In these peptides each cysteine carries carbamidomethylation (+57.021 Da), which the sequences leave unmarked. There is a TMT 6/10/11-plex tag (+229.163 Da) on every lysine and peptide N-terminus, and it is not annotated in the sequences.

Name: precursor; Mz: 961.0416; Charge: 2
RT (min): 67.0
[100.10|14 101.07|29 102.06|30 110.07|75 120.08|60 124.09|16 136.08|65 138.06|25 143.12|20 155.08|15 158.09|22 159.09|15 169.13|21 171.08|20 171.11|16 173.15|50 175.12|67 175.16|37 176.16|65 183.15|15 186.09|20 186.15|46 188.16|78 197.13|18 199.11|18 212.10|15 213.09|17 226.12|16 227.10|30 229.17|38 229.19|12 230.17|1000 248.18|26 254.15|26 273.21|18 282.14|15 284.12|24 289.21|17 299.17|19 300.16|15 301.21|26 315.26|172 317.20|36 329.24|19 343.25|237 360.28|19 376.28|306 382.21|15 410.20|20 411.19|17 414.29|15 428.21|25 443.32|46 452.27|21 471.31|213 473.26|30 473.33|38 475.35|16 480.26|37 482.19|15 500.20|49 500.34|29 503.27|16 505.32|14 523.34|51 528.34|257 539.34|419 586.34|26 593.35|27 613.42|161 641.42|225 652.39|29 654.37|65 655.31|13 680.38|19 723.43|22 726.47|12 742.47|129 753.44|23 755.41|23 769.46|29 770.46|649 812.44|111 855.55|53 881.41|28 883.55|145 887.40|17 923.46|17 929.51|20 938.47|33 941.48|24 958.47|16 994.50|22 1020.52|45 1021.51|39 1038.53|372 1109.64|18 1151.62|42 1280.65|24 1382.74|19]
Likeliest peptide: LQGIEIPEGTDYK [99%]
Formula: C81[13C]8H143N17[15N]2O27
Calculated monoisotopic mass: 1920.0610 Da
Backbone bonds with an ion: 12 of 12
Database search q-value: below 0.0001
Source protein: Iron-sulfur cluster co-chaperone protein HscB (Hscb, Q8K3A0)
Precursor neutral mass: 1920.069 Da
Order not fixed by the main ion series: none
Labelled peaks: y1 (376.28) | y2 (539.34) | y3 (654.37) | y4 (755.41) | y5 (812.44) | y6 (941.48) | y7 (1038.53) | y8 (1151.62) | y9 (1280.65) | b1 (343.25) | b2 (471.31) | b3 (528.34) | b4 (641.42) | b5 (770.46) | b6 (883.55) | b8 (1109.64) | b11 (1382.74) | y6-H2O (923.46) | y7-H2O (1020.52) | y7-NH3 (1021.51) | b5-NH3 (753.44) | a1 (315.26) | a2 (443.32) | a3 (500.34) | a4 (613.42) | a5 (742.47) | a6 (855.55) | int GI-CO (143.12) | int QG-CO (158.09) | int GI (171.11) | int QG (186.09) | int PE-CO (199.11) | int PE (227.10) | int GIE-H2O (282.14) | int PEG (284.12) | int QGI (299.17) | int GIE (300.16) | int QGIE (428.21) | int PEGTD (500.20) | immonium Q (101.07) | immonium E (102.06) | immonium Y (136.08) | tag ion (230.17)
Apparently also in the isolation window: SYLSEEM[Oxidation]IAEFK/2 at m/z 961.01, with b2 (480.26) | y2 (523.34) | b3 (593.35) | y3 (652.39) | b4 (680.38) | y4 (723.43) | b6 (938.47)

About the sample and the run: Material from Mus musculus was analysed. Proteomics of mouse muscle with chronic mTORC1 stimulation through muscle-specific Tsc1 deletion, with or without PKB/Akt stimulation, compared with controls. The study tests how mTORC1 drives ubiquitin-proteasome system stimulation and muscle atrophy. Recorded for this sample: material: skeletal muscle. The proteins had been digested by trypsin. Recorded on Q Exactive HF.